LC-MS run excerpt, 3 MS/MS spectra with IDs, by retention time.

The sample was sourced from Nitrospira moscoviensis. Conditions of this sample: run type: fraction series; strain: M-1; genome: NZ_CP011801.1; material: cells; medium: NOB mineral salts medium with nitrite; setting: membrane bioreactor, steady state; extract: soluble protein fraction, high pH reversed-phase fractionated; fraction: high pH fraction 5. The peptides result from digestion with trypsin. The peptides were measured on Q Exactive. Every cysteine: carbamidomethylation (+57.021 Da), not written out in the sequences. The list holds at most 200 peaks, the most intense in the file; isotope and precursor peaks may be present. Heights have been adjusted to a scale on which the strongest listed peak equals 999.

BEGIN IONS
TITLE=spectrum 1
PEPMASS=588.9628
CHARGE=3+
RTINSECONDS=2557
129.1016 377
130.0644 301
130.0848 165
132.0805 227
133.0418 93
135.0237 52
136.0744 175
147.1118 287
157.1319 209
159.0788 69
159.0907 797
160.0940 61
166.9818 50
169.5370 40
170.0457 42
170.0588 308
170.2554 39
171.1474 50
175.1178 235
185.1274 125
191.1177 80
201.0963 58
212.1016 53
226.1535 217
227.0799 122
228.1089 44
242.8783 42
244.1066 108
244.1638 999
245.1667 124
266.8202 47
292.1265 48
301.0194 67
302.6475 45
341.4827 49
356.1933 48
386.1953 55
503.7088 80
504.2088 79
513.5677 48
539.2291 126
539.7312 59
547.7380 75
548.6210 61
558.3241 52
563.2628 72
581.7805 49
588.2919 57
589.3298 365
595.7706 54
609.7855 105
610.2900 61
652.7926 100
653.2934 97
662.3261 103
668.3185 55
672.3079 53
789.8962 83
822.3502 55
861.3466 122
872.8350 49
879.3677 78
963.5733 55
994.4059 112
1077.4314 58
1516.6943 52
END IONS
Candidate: WGYQVDHHAINTVPK
Confidence in the match: 90%
Molecular formula: C81H117N23O22
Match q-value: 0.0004
Explained peaks:
- y1-18, 129.1016
- y1-17, 130.0848
- immonium Y, 136.0744
- y1, 147.1118
- int. AI-28, 157.1319
- immonium W, 159.0907
- immonium W+i, 160.0940
- int. AI, 185.1274
- y2-18, 226.1535
- b2, 244.1066
- y2, 244.1638
- y2+i, 245.1667
- int. YQ, 292.1265
- b8-17^2, 503.7088
- b8-17^2+i, 504.2088
- b9-17^2, 539.2291
- b9-17^2+i, 539.7312
- b9^2, 547.7380
- y5, 558.3241
- b10-17^2, 595.7706
- b11-17^2, 652.7926
- b11-17^2+i, 653.2934
- y14^2, 789.8962
- b9-17, 1077.4314

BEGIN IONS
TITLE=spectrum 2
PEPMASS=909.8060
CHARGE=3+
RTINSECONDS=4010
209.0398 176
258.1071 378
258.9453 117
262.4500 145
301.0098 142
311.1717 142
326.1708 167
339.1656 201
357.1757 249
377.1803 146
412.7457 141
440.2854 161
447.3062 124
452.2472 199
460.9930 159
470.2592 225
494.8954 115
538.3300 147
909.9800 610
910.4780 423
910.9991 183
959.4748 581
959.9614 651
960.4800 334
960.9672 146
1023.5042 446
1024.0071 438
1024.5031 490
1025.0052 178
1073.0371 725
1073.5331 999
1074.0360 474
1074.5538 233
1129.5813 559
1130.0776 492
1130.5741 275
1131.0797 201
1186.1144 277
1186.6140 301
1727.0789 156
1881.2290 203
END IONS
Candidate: EGAVLIVQGGCIESTGRPSQTVEALR
Confidence in the match: 90%
Molecular formula: C114H195N35O40S
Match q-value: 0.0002
Explained peaks:
- b3, 258.1071
- b4-18, 339.1656
- b4, 357.1757
- y8^2, 452.2472
- b5, 470.2592
- y18^2, 959.4748
- y19^2, 1023.5042
- y19^2+i, 1024.0071
- y19^2+2i, 1024.5031
- y19^2+3i, 1025.0052
- y20^2, 1073.0371
- y20^2+i, 1073.5331
- y20^2+2i, 1074.0360
- y21^2, 1129.5813
- y21^2+i, 1130.0776
- y21^2+2i, 1130.5741
- y21^2+3i, 1131.0797
- y22^2, 1186.1144
- y22^2+i, 1186.6140

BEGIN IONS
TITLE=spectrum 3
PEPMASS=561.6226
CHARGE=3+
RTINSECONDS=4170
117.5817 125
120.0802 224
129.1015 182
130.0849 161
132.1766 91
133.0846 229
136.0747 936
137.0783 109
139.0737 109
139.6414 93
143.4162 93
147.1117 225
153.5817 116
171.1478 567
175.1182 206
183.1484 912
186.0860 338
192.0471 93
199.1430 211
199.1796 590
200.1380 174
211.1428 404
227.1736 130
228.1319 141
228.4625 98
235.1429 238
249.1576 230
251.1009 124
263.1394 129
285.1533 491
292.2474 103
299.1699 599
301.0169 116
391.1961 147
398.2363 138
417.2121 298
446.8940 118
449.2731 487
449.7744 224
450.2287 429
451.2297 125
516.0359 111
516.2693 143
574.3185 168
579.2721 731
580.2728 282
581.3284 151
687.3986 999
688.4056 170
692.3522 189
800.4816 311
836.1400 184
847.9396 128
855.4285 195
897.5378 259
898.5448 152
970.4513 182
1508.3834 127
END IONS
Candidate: VVSAISGVDYLESTSR
Confidence in the match: 90%
Molecular formula: C72H119N19O27
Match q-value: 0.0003
Explained peaks:
- immonium Y, 136.0747
- immonium Y+i, 137.0783
- a2, 171.1478
- y1, 175.1182
- b2, 199.1430
- y4, 450.2287
- y4+i, 451.2297
- y5, 579.2721
- y5+i, 580.2728
- y6, 692.3522
- y7, 855.4285
- y8, 970.4513